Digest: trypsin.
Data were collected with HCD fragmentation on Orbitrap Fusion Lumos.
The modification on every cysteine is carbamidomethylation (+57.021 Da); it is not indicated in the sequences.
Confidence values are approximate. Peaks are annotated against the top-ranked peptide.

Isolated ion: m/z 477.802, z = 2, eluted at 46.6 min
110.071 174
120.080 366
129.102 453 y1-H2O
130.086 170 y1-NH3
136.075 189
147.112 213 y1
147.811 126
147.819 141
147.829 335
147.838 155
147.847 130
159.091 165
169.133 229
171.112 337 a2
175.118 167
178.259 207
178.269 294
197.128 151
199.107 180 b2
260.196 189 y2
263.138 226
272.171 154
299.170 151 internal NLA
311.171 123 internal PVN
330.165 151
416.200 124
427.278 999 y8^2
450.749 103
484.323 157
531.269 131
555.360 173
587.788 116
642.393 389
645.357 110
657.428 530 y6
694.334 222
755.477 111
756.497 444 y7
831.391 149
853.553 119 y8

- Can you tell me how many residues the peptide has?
  It contains 9 residues.

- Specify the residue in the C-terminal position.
  K (lysine).

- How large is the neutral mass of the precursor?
  Multiplying (m/z − 1.00728) by 2 gives a neutral mass of 953.589 Da.

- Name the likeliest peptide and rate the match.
  * TPVNLAVLK (confidence 99%)
Likely co-fragmented peptide: EALSAVLPR [z=2] - y1 175.118, y2 272.171, y4 484.323, y5 555.360, y6 642.393, y7 755.477